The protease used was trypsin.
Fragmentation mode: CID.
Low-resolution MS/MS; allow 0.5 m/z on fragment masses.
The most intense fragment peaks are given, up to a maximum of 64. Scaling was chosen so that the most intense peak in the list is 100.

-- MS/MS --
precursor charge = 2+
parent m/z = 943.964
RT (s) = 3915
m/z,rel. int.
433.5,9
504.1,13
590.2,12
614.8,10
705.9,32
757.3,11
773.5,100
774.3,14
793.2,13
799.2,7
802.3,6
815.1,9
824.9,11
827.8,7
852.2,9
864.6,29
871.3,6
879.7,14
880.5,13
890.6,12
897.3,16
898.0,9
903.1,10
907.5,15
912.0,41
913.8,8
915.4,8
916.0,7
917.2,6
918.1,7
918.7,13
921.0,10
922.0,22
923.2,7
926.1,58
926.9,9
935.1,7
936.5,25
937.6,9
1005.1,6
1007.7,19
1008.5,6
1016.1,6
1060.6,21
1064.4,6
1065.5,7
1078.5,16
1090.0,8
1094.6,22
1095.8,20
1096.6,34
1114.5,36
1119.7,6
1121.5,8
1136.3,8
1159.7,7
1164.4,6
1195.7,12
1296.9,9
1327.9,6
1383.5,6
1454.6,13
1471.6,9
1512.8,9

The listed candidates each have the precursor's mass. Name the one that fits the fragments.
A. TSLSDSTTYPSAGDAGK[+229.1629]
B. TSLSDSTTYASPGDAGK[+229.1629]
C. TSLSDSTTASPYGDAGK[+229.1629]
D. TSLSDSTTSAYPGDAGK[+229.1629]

D, TSLSDSTTSAYPGDAGK[+229.1629].

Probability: 0.99
Ion assignments: 433.5 -> y2 | 504.1 -> b5 or y3 | 773.5 -> y6 | 774.3 -> y6+i | 935.1 -> precursor-H2O^2 | 936.5 -> y7 | 937.6 -> y7+i | 1007.7 -> y8 | 1008.5 -> y8+i | 1094.6 -> y9 | 1096.6 -> b11-H2O | 1114.5 -> b11 | 1195.7 -> y10 | 1296.9 -> y11 | 1383.5 -> b14 | 1454.6 -> b15